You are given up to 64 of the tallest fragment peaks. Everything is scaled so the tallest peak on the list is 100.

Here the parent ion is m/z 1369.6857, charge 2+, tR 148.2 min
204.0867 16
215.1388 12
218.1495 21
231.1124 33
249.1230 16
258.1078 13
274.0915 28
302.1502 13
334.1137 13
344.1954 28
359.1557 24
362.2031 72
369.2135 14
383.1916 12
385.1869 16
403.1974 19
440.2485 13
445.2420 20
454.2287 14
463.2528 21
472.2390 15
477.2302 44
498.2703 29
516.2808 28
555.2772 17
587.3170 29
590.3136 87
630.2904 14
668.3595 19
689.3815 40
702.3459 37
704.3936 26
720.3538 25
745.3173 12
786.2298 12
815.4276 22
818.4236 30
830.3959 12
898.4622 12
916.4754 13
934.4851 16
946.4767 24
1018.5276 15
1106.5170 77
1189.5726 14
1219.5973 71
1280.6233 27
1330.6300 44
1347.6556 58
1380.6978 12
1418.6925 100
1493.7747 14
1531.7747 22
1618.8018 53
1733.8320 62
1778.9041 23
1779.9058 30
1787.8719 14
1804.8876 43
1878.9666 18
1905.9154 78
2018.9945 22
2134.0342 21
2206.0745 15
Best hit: FTITAADLTADSLAQLC(+57.02)QEVLDGSAK
Match confidence: very high
Mods: carbamidomethylation on C17; Chemical formula: C117H192N30O43S; Backbone bonds with an ion: 20 of 25; Protein: Protein disulfide-isomerase (LOC115582785, A0A671XCS0); Location: 364-389; Organism: Sparus aurata; Residues whose order the peaks leave open: F1-T2, D22-S24, A25-K26
Annotated peaks:
- int TI, 215.1388
- y2, 218.1495
- b2-H2O, 231.1124
- b2, 249.1230
- int QE, 258.1078
- b3-H2O, 344.1954
- int TAAD, 359.1557
- b3, 362.2031
- b4-H2O, 445.2420
- b4, 463.2528
- y5, 477.2302
- b5-H2O, 516.2808
- b6-H2O, 587.3170
- y6, 590.3136
- y7, 689.3815
- b7-H2O, 702.3459
- b7, 720.3538
- b8-H2O, 815.4276
- y8, 818.4236
- b9-H2O, 916.4754
- b9, 934.4851
- y9, 946.4767
- y10, 1106.5170
- b12-H2O, 1189.5726
- y11, 1219.5973
- y12-NH3, 1330.6300
- y12, 1347.6556
- y13, 1418.6925
- y14, 1531.7747
- y15, 1618.8018
- y16, 1733.8320
- y18, 1905.9154
- y19, 2018.9945
- y20, 2134.0342

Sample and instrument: Sample species: Sparus aurata. Sample details: material: liver; trial: net handling; time: 45 days. Digestion of the proteins employed trypsin. Instrument used: Q Exactive.